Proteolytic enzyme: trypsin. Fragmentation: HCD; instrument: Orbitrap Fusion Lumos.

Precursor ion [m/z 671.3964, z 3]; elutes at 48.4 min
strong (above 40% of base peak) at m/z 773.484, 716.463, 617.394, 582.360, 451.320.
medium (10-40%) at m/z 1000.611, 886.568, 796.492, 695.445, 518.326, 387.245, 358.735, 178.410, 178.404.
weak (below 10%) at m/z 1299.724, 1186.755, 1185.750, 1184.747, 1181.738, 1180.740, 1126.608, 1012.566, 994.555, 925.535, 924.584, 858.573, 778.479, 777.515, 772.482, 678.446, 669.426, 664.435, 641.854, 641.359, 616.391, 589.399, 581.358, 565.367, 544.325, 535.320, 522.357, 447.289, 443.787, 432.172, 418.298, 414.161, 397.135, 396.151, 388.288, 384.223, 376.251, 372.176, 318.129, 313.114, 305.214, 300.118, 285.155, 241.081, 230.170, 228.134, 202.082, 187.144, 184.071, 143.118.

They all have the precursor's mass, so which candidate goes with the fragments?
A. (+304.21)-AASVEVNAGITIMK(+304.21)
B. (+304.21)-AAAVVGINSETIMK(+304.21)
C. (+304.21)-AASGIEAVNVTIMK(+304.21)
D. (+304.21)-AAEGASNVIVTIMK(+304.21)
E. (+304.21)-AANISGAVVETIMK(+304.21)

B fits best.

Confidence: secure
Fragment assignments: 451.320 is y1, 582.360 is y2, 695.445 is y3, 796.492 is y4, 925.535 is y5, 1012.566 is y6, 1126.608 is y7, 376.251 is b1, 447.289 is b2, 518.326 is b3, 617.394 is b4, 716.463 is b5, 773.484 is b6, 886.568 is b7, 1000.611 is b8, 778.479 is y4-18, 994.555 is y6-18, 1299.724 is b11-18, 589.399 is a4, 858.573 is a7, 184.071 is int NS-18, 202.082 is int NS, 228.134 is int IN, 285.155 is int GIN, 300.118 is int SET-18, 318.129 is int SET, 384.223 is int VGIN, 432.172 is int NSET, 305.214 is whole tag